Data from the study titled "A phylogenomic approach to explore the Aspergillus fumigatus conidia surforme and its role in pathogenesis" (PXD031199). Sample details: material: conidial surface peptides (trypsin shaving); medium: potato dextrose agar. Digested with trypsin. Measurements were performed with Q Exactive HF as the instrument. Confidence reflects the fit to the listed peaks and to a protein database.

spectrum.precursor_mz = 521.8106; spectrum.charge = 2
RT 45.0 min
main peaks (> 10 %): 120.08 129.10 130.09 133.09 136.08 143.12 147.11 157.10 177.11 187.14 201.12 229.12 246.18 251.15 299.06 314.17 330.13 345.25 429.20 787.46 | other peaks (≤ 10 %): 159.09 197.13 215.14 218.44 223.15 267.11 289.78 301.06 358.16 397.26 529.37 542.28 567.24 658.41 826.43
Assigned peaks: 147.11 y1 | 246.18 y2 | 345.25 y3 | 529.37 y5 | 658.41 y6 | 787.46 y7 | 157.10 b2 | 130.09 y1-NH3 | 129.10 a2 | 314.17 internal-EAI | 330.13 internal-EEA | 358.16 internal-VEE | 429.20 internal-VEEA
Peptide: GVVEEAIVVK
Confidence: 99%
Lower-ranked matches: -
Elemental formula: C47H83N11O15
Monoisotopic mass: 1041.6070 Da
Precursor error: -0.3 ppm
Backbone bonds with an ion: 7 of 9
Observed mass: 1041.607 Da